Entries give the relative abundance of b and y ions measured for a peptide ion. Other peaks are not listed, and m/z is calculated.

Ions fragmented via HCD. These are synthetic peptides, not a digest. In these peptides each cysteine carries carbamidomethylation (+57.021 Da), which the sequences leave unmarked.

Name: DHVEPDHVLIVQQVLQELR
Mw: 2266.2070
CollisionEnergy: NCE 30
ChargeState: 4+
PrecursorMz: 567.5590
x: [175.119,253.093,273.156,288.203,329.698,352.162,415.675,417.246,461.574,465.209,481.204,504.260,521.751,545.304,578.293,627.828,658.388,691.857,693.284,755.886,757.457,805.420,830.343,885.515,929.411,1042.495,1155.579,1254.648]
i: [53,134,14,124,82,78,89,131,17,249,48,19,540,473,805,401,999,266,12,217,255,38,13,114,52,60,76,64]
ann: ["y1","b2","y4^2+","y2","y5^2+","b3","b7^2+","y3","b12^3+","b8^2+","b4","b13^3+","b9^2+","y4","b10^2+","b11^2+","y5","b12^2+","b6","b13^2+","y6","b14^2+","b7","y7","b8","b9","b10","b11"]

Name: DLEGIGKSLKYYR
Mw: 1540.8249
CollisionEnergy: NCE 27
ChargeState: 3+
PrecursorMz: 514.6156
x: [175.119,229.118,315.174,338.182,358.161,415.182,415.232,457.253,501.246,507.790,528.266,564.332,592.843,629.341,657.364,742.425,800.415,829.457,913.499,1014.573]
i: [49,327,17,15,60,45,14,13,79,222,11,90,710,50,999,18,14,46,10,11]
ann: ["y1","b2","y4^2+","y2","b3","b4","y6^2+","b9^2+","y3","y8^2+","b5","y9^2+","y10^2+","y4","y11^2+","y5","b8","y6","b9","y8"]

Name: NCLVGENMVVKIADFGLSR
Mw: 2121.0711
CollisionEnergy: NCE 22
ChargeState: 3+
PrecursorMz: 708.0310
x: [175.119,275.081,388.165,432.257,487.233,503.788,553.322,579.325,602.856,679.352,694.352,714.871,725.398,765.389,772.384,789.919,818.430,867.964,878.473,924.506,1006.568,1105.636,1116.518]
i: [14,468,360,21,232,34,12,89,15,30,59,20,44,59,31,70,999,792,50,673,22,21,20]
ann: ["y1","b2","b3","y4","b4","y9^2+","y10^2+","y5","y11^2+","b12^2+","y6","b13^2+","y13^2+","y7","b14^2+","y14^2+","y15^2+","y16^2+","y8","y17^2+","y9","y10","b10"]

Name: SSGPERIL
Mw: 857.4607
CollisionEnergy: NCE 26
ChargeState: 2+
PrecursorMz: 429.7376
x: [132.102,175.071,232.093,314.195,342.706,364.190,386.222,401.287,530.330,614.289,627.382,684.404,727.373,771.436]
i: [275,301,28,565,588,32,154,80,159,60,446,999,95,79]
ann: ["y1","b2","b3","y5^2+","y6^2+","b7^2+","y7^2+","y3","y4","b6","y5","y6","b7","y7"]

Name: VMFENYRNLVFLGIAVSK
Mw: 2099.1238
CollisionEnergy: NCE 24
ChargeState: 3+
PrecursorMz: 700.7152
x: [147.113,231.116,378.185,404.250,527.742,574.356,584.284,633.819,687.440,707.353,740.438,763.895,797.459,834.508,861.981,933.577,935.515,1001.035,1167.562,1266.630]
i: [79,201,48,69,139,395,314,230,166,116,50,68,103,551,159,91,999,170,125,77]
ann: ["y1","b2","b3","y4","b8^2+","y6","b9^2+","b10^2+","y7","b11^2+","y13^2+","b12^2+","y14^2+","y8","y15^2+","y9","y16^2+","y17^2+","b9","b10"]

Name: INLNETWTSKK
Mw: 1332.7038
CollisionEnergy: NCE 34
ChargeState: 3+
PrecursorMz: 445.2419
x: [147.113,228.134,275.208,325.187,341.218,362.240,375.711,440.232,455.261,463.287,497.254,553.796,584.304,594.306,610.817,649.367,685.352,750.414,879.457,993.500]
i: [516,999,259,62,92,444,52,60,65,868,234,265,93,47,215,634,45,448,364,643]
ann: ["y1","b2","y2","y5^2+","b3","y3","y6^2+","y7^2+","b4","y4","y8^2+","y9^2+","b5","b10^2+","y10^2+","y5","b6","y6","y7","y8"]

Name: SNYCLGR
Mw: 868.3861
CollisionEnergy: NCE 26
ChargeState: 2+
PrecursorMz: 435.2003
x: [175.119,202.082,232.140,253.131,334.663,345.224,365.146,391.684,505.255,525.176,638.260,668.318,782.361]
i: [64,574,357,17,163,634,329,24,718,10,2,999,33]
ann: ["y1","b2","y2","y4^2+","y5^2+","y3","b3","y6^2+","y4","b4","b5","y5","y6"]